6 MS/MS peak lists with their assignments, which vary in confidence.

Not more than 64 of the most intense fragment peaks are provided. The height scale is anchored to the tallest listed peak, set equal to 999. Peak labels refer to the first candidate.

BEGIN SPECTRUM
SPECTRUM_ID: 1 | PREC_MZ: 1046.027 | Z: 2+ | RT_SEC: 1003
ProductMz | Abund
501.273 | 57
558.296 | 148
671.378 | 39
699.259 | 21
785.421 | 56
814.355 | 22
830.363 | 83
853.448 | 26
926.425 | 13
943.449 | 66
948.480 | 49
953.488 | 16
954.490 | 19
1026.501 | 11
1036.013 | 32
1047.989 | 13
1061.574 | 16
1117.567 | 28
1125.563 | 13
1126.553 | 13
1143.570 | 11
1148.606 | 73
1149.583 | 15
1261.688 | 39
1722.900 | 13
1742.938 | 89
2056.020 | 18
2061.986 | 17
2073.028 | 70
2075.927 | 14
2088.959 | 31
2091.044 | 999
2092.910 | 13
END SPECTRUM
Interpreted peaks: 558.296 = b5, 785.421 = y8, 671.378 = y6
Shortlist:
- AETQKFERN(+0.98)SLGGLPENAK at M+1, 0.40
- AETQ(+0.98)KFERNSLGGLPENAK at M+1, 0.10
- AETQKFERNSLGGLPENAK at M+2, 0.10
- anything else, 0.40
A deamidated peptide is hard to tell from a heavier isotope of the unmodified one.

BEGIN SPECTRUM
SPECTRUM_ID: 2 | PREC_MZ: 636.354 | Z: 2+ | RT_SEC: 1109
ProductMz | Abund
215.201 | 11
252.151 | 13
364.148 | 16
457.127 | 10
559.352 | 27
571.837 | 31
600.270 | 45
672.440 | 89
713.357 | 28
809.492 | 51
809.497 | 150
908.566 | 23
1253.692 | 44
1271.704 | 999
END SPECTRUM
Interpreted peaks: no assignments
Shortlist: no peptide assigned

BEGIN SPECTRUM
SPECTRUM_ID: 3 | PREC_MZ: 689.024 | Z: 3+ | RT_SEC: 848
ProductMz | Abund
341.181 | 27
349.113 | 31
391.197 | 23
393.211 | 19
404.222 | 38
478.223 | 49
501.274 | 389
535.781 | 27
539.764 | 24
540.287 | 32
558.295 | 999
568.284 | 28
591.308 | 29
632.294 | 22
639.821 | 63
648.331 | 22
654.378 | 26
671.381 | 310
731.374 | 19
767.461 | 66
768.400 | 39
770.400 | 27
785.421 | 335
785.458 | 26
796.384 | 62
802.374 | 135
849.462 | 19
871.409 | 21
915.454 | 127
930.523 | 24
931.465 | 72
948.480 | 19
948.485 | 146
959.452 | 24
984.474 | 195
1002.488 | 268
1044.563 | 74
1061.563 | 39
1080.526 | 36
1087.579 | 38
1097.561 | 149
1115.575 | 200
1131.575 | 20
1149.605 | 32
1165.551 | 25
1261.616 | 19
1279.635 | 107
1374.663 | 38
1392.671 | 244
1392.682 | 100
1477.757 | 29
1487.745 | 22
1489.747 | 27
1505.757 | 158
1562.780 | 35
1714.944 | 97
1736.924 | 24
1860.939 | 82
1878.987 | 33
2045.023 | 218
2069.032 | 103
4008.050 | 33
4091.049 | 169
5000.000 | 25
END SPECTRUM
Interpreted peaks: 558.295 = b9²⁺, 501.274 = b8²⁺, 785.421 = y7, 671.381 = y6, 1115.575 = b9, 1097.561 = b9-H2O, 1392.682 = b11, 931.465 = y8-NH3, 639.821 = b10²⁺, 768.400 = y7-NH3, 1374.663 = b11-H2O, 1489.747 = b12, 948.480 = y8, 393.211 = y7²⁺, 1261.616 = b10-NH3
Shortlist:
- NM(+15.99)QELIKKNYNPAELNK at M+2, 0.20
- NM(+15.99)QELIKKYNNPAELNK at M+2, 0.10
- anything else, 0.70
These differ by one swap of neighbours.

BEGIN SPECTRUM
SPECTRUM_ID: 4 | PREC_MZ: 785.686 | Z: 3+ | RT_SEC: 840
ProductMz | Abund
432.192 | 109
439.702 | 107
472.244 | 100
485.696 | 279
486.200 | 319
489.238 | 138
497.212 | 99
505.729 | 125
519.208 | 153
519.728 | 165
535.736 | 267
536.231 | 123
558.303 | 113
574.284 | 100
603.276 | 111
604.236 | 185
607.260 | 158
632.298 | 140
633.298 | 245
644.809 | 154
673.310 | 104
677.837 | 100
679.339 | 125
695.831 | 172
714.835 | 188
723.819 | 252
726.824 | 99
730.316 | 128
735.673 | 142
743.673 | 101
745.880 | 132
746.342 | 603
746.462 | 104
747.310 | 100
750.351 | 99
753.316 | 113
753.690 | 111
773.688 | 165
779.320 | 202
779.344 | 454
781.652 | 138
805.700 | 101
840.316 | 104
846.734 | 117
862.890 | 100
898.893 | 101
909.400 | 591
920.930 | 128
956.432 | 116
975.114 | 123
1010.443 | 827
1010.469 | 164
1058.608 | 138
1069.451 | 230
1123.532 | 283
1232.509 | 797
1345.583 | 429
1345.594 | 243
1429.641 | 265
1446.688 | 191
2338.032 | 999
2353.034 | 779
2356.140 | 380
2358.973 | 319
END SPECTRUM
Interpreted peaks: 1010.443 = b9, 1232.509 = y10, 909.400 = b8, 486.200 = y8²⁺+i, 1123.532 = b10, 485.696 = y8²⁺, 1429.641 = y12-NH3, 723.819 = y12²⁺, 1345.594 = y11, 1069.451 = y9, 505.729 = b9²⁺, 536.231 = b5-NH3, 673.310 = y11²⁺, 497.212 = b9-NH3²⁺
Shortlist:
- DPKPDQNNTIYVGNNM(+15.99)MKEM, 0.40
- DPKPDQNNTIYVGNNMM(+15.99)KEM, 0.30
- anything else, 0.30
Localization is not certain.

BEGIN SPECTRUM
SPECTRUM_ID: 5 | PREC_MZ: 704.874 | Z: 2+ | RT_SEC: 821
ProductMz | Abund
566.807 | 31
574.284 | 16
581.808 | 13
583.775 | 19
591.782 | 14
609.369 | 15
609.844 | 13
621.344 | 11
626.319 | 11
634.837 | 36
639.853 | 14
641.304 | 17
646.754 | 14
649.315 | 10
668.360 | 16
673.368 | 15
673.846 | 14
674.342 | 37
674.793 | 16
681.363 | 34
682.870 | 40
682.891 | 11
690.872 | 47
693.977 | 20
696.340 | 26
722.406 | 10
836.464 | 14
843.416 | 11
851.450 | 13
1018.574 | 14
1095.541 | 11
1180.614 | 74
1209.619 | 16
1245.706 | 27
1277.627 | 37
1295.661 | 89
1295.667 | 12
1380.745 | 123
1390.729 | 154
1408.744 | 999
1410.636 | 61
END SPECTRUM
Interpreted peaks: no assignments
Shortlist: no peptide assigned

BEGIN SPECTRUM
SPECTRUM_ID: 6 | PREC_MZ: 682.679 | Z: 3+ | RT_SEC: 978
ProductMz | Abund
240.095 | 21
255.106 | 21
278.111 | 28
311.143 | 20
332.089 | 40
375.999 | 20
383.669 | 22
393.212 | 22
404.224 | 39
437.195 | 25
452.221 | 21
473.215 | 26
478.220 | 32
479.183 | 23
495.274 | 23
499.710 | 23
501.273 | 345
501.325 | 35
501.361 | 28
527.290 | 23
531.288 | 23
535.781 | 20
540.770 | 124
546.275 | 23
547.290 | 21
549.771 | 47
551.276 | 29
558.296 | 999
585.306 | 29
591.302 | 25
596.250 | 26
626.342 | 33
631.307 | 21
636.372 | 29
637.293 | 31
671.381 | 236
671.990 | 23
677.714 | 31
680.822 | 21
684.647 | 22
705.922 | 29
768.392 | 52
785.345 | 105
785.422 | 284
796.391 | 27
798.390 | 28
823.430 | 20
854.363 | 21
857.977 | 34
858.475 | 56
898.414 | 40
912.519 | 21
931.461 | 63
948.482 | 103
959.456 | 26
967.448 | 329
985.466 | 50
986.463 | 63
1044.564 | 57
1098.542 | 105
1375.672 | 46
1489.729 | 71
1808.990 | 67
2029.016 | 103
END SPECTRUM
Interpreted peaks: no assignments
Shortlist: not identified

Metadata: Proteolysis was carried out with trypsin. Run on timsTOF Pro, fragmented with CID.